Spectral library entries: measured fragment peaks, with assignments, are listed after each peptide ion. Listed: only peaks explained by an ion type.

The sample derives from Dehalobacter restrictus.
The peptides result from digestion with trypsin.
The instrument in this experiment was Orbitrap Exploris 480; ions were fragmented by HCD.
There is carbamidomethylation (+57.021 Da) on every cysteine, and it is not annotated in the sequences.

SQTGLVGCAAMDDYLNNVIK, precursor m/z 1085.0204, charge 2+
(129.102,8) "y1-H2O"
(136.076,6) "imm Y"
(147.113,13) "y1"
(159.076,8) "internal-TG"
(198.088,7) "b2-H2O"
(216.098,62) "b2"
(260.197,17) "y2"
(272.161,59) "internal-TGL"
(289.097,6) "internal-GCA"
(299.135,8) "b3-H2O"
(317.145,17) "b3"
(328.161,11) "internal-NNV"
(356.156,47) "b4-H2O"
(357.136,8) "b4-NH3"
(359.265,7) "y3"
(360.134,6) "internal-GCAA"
(371.228,20) "internal-TGLV"
(374.167,33) "b4"
(441.246,22) "internal-LNNV"
(459.257,38) "a5"
(469.240,52) "b5-H2O"
(470.226,12) "b5-NH3"
(473.308,20) "y4"
(487.251,44) "b5"
(558.325,10) "a6"
(568.309,25) "b6-H2O"
(569.296,10) "b6-NH3"
(570.327,7) "y5-NH3"
(586.320,17) "b6"
(587.352,41) "y5"
(625.329,7) "b7-H2O"
(700.435,24) "y6"
(863.497,34) "y7"
(978.525,28) "y8"
(1093.551,37) "y9"
(1224.592,39) "y10"
(1295.629,45) "y11"
(1366.665,37) "y12"
(1526.699,21) "y13"
(1566.697,10) "y14-NH3"
(1583.718,100) "y14"
(1682.786,32) "y15"
Confidence: firm

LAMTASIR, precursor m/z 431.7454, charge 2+
(112.087,1) "imm R-NH3"
(157.133,55) "a2"
(158.092,3) "y1-NH3"
(173.092,1) "internal-TA"
(173.128,2) "internal-SI-CO"
(175.119,17) "y1"
(185.128,38) "b2"
(201.123,3) "internal-SI"
(205.101,5) "internal-MT-CO"
(215.085,2) "internal-MT-H2O"
(233.096,4) "internal-MT"
(271.176,3) "y2-NH3"
(286.122,3) "internal-AMT-H2O"
(288.203,3) "y2"
(304.133,2) "internal-AMT"
(330.678,4) "y6-H2O²⁺"
(358.208,4) "y3-NH3"
(366.197,2) "y7-H2O²⁺"
(375.235,9) "y3"
(391.165,2) "internal-MTAS"
(429.245,2) "y4-NH3"
(446.272,33) "y4"
(529.311,3) "y5-H2O"
(530.291,2) "y5-NH3"
(547.319,74) "y5"
(660.351,8) "y6-H2O"
(678.360,100) "y6"
(731.384,6) "y7-H2O"
(749.397,59) "y7"
Confidence: firm

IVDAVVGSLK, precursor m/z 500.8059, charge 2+
(129.102,41) "y1-H2O"
(130.086,11) "y1-NH3"
(147.113,20) "y1"
(185.165,100) "a2"
(213.160,23) "b2"
(260.197,10) "y2"
(286.139,20) "internal-VDA"
(328.187,9) "b3"
(347.229,8) "y3"
(385.211,9) "internal-VDAV"
(404.250,26) "y4"
(503.319,29) "y5"
(602.387,11) "y6"
(673.424,16) "y7"
(788.451,95) "y8"
(887.520,27) "y9"
Confidence: firm

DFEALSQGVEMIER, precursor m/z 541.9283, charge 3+
(120.081,21) "imm F"
(129.102,15) "internal-GV-CO"
(157.097,4) "internal-GV"
(157.133,10) "internal-AL-CO"
(173.092,4) "internal-EA-CO"
(173.128,10) "internal-LS-CO"
(175.119,28) "y1"
(183.113,5) "internal-LS-H2O"
(185.129,7) "internal-AL"
(198.088,4) "internal-SQ-H2O"
(201.087,12) "internal-EA"
(201.124,17) "internal-LS"
(216.098,10) "internal-SQ"
(229.118,6) "internal-VE"
(235.108,95) "a2"
(243.080,3) "internal-EM-H2O"
(261.091,4) "internal-EM"
(263.103,31) "b2"
(273.120,5) "internal-SQG"
(277.119,4) "internal-FE"
(287.136,4) "y2-NH3"
(296.161,3) "internal-EAL-H2O"
(304.162,18) "y2"
(314.171,3) "internal-EAL"
(348.156,5) "internal-FEA"
(392.145,25) "b3"
(400.219,6) "y3-NH3"
(417.180,3) "internal-GVEM"
(417.245,28) "y3"
(445.173,3) "b4-H2O"
(463.182,25) "b4"
(472.236,7) "y8-H2O²⁺"
(548.285,52) "y4"
(576.266,11) "b5"
(645.287,3) "b6-H2O"
(659.317,17) "y5-H2O"
(677.328,100) "y5"
(776.396,13) "y6"
(830.366,3) "b8-H2O"
(833.418,57) "y7"
(848.379,9) "b8"
(944.453,8) "y8-NH3"
(961.476,7) "y8"
(1048.507,14) "y9"
Confidence: firm